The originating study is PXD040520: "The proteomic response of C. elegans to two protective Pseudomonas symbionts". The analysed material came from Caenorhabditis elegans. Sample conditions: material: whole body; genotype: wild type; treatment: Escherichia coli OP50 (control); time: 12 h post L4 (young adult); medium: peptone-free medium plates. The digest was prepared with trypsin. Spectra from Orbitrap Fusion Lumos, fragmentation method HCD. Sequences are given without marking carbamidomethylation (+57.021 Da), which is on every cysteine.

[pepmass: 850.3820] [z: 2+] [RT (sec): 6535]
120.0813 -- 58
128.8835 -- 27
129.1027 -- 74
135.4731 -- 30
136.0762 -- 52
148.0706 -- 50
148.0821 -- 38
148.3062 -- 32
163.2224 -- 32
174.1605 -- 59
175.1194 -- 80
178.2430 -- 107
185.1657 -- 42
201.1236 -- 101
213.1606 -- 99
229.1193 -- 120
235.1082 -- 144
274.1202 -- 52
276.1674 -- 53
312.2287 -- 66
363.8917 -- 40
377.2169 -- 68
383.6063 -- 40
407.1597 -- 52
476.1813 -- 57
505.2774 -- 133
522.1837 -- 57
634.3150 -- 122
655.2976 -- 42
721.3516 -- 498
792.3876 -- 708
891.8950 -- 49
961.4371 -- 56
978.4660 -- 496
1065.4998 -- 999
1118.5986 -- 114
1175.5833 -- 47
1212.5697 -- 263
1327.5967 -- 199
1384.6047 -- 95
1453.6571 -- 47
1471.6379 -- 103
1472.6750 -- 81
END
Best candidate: LDSGN[Deamidated]FSWASEQTTR
Confidence: 0.99
Monoisotopic mass: 1698.7485 Da; Matched intensity: 78%; Protein match: Small ribosomal subunit protein eS8 (rps-8, P48156); Species: Caenorhabditis elegans; Measured neutral mass: 1698.749 Da
Peak assignments:
y1: 175.1194
y2: 276.1674
y3: 377.2169
y4: 505.2774
y5: 634.3150
y6: 721.3516
y7: 792.3876
y8: 978.4660
y9: 1065.4998
y10: 1212.5697
y11: 1327.5967
y12: 1384.6047
y13: 1471.6379
b2: 229.1193
y8-17: 961.4371
y11-18^2: 655.2976
a2: 201.1236
internal FS: 235.1082
internal SW: 274.1202
internal SGN[Deamidated]F: 407.1597
immonium F: 120.0813